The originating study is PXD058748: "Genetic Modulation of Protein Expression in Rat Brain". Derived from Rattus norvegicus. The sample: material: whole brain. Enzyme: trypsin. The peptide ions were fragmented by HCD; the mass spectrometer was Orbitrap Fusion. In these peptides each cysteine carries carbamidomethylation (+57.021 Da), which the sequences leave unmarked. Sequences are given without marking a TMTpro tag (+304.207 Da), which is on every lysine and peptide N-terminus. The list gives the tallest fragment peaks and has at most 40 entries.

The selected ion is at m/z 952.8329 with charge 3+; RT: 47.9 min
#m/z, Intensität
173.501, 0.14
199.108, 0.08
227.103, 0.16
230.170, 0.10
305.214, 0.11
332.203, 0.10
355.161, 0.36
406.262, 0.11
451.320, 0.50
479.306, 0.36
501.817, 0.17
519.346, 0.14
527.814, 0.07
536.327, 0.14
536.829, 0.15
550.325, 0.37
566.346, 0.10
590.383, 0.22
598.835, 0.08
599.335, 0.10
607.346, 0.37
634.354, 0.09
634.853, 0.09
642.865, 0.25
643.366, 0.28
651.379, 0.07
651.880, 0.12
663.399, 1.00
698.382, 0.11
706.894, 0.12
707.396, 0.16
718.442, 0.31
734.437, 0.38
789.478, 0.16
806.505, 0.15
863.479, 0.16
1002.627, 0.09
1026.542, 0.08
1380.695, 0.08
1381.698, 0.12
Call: TLAQAM(+15.99)LNNAQPEQYEAPDK
Assignment confidence: probable
Modifications: oxidation on M6; Chemical formula: C111[13C]14H200N28[15N]4O41S; Error: +5.2 ppm; Protein: Transportin-1 (Tnpo1, F1LQP9); Protein's organism: Rattus norvegicus; Residues the ladder does not order: M6-Q11, P12-Q14
Annotation:
y1: 451.32
y2: 566.35
y3: 663.40
y3^2: 332.20
y4: 734.44
y5: 863.48
y6: 1026.54
y9: 1380.70
b1: 406.26
b2: 519.35
b3: 590.38
b4: 718.44
b5: 789.48
internal-PE-28: 199.11
internal-PE: 227.10
internal-QPE: 355.16
tag ion: 305.21
y9 isotope: 1381.70